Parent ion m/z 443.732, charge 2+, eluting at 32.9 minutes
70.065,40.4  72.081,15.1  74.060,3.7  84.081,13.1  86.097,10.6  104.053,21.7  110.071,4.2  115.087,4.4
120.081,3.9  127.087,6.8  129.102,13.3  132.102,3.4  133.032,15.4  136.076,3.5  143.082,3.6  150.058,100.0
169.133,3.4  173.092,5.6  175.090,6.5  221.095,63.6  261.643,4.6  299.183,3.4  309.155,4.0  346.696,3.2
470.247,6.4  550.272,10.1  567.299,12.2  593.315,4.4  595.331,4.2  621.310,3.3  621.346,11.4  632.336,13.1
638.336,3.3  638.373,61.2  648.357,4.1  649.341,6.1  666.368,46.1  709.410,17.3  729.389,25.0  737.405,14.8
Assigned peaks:
* 150.06 = y1 +M
* 221.10 = y2 +A
* 143.08 = b2 +AA
* 299.18 = b3 +R
* 470.25 = b5 +NG
* 567.30 = b6 +P
* 666.37 = b7 +V
* 737.41 = b8 +A
* 550.27 = b6-NH3
* 648.36 = b7-H2O
* 649.34 = b7-NH3
* 115.09 = a2
* 638.37 = a7
* 709.41 = a8
* 70.07 = immonium P
* 72.08 = immonium V
* 104.05 = immonium M
ID: AARNGPVAM
Posterior probability: 99%
Modifications: none | Explained intensity: 72% | Cleavages seen: 6 of 8 | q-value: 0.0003 | From protein: Mitochondrial import inner membrane translocase subunit Tim17-A (TIMM17A, Q99595) | Protein positions: 104-112 | Organism: Homo sapiens | Measured neutral mass: 885.449 Da | Stretches of unproven order: N4-G5

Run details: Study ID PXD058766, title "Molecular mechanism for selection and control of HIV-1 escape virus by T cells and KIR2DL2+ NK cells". Species listed for the study: Homo sapiens and Human immunodeficiency virus 1. Sample conditions: strain: CD4.221-C*12:02; material: B lymphoblastoid cells; treatment: HIV-1 NL4-3 PolV472A infection; genotype: virus Pol V472A mutant; time: 3 days post infection; extract: HLA class I peptides (W6/32 immunoprecipitation); fraction: even fraction pool. The peptides were analyzed without enzymatic digestion. The instrument in this experiment was Q Exactive HF.